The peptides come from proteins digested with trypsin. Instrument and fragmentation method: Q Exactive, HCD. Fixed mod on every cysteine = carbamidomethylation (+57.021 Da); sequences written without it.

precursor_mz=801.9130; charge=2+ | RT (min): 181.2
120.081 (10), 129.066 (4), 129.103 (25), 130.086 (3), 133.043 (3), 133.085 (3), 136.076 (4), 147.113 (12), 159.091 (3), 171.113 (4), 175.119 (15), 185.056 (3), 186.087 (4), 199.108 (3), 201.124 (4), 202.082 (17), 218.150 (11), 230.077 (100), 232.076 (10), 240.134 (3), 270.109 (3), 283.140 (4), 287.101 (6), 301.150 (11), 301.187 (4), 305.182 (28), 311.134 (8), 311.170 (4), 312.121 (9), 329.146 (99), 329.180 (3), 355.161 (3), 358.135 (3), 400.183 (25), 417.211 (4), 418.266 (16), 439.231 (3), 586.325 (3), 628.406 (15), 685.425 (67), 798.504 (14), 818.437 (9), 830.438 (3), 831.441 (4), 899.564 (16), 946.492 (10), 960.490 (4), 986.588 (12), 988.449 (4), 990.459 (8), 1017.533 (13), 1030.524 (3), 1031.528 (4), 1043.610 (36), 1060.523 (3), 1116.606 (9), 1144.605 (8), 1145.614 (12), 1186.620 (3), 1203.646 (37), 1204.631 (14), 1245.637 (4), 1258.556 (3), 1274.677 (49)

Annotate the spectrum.
y1-H2O 129.103 | y1-NH3 130.086 | imm. C(cam) 133.043 | y1 147.113 | internal-VA 171.113 | y2-NH3 201.124 | a2 202.082 | y2 218.150 | b2 230.077 | internal-AC 232.076 | a3 301.150 | y3 305.182 | b3-H2O 311.134 | b3-NH3 312.121 | b3 329.146 | b4 400.183 | y4 418.266 | y6 628.406 | y7 685.425 | y8 798.504 | y9 899.564 | y10 986.588 | y11 1043.610 | y12-NH3 1186.620 | y12 1203.646 | y13 1274.677

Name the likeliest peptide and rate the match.
NDVACGSTIGPILSAK
Posterior probability: 99%

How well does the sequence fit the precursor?
Error in ppm: +2.0 (calculated m/z 801.9114).

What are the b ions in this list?
b2, b3 and b4.